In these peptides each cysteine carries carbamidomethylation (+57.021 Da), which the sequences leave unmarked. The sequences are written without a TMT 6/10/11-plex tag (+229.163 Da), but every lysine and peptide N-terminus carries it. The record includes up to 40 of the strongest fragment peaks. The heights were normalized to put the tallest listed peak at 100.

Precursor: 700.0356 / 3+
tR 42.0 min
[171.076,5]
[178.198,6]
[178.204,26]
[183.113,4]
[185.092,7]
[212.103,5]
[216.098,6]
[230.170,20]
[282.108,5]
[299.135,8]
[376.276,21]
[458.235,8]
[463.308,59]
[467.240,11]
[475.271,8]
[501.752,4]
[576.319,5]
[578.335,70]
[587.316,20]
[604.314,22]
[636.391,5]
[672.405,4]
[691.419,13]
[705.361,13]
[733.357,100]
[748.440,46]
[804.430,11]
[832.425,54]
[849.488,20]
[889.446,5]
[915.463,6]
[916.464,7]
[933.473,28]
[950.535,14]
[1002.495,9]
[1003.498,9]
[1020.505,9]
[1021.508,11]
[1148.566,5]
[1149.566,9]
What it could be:
* TGSEEVTSQTTGIDSK (99%)
Modifications: only the fixed ones
Theoretical neutral mass: 2097.0843 Da
Share of listed intensity explained: 81%
Bond coverage: 13 of 15
Protein's organism: Mus musculus
Stretches of unproven order: T1-S3
Peak labels: internal SQ 216.098, whole tag 230.170, y1 376.276, y2 463.308, b3 475.271, a4 576.319, y3 578.335, b4 604.314, y4 691.419, a5 705.361, b5 733.357, y5 748.440, a6 804.430, b6 832.425, y6 849.488, b7-H2O 915.463, b7-H2O isotope 916.464, b7 933.473, y7 950.535, b8-H2O 1002.495, b8-H2O isotope 1003.498, b8 1020.505, b8 isotope 1021.508, b9 1148.566

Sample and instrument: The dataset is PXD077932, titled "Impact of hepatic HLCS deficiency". Species: Mus musculus. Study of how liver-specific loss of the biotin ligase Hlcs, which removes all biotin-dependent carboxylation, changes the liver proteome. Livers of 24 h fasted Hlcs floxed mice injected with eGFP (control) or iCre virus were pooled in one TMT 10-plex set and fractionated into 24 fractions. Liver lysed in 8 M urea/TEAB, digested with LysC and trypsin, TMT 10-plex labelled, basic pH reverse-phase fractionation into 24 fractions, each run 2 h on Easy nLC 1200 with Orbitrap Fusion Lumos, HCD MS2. Recorded for this sample: run type: fraction series; material: liver; genotype: Hlcs floxed; time: 24 h fasted; tmt mix: eGFP-injected control and iCre-injected Hlcs liver knockout; fraction: 20. The enzyme used for digestion was trypsin. Which instrument and fragmentation? Orbitrap Fusion Lumos and HCD.